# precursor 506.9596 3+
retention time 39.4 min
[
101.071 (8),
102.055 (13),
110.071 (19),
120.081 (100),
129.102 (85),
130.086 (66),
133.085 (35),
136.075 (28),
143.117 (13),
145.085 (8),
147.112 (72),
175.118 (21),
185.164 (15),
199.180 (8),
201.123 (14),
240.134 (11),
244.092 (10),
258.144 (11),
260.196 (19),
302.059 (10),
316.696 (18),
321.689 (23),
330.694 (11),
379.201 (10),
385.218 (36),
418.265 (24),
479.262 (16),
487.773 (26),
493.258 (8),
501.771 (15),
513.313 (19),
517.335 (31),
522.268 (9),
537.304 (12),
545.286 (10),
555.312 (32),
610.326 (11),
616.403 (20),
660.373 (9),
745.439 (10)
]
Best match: RLDKFNEVVSALK
Confidence in the match: high
Precursor error: +0.3 ppm
Share of listed intensity explained: 66%
Organism: Mus musculus
Order not fixed by the main ion series: R1-D3, S10-A11
Identified fragments:
E immonium	102.055
F immonium	120.081
y1-H2O	129.102
y1-NH3	130.086
y1	147.112
y4-NH3^2	201.123
int. VSA-H2O	240.134
int. NE	244.092
int. VSA	258.144
y2	260.196
b5-H2O^2	321.689
b5^2	330.694
b6-NH3^2	379.201
b3	385.218
y4	418.265
b8-NH3^2	493.258
b8^2	501.771
b4	513.313
y5	517.335
y6	616.403
y7	745.439

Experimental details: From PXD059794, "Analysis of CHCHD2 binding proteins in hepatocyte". Sample organism: Mus musculus. The study seeks proteins that bind CHCHD2 in liver cells. Human CHCHD2 was overexpressed in primary mouse hepatocytes by adenovirus, and lysates were immunoprecipitated with an anti-CHCHD2 antibody or with rabbit IgG as a control. Bound proteins were identified by proteomics. The sample: material: primary hepatocytes; genotype: overexpression of human CHCHD2 (adenovirus); extract: co-immunoprecipitation eluate. The peptides come from proteins digested with trypsin. Analysis was carried out on Q Exactive HF.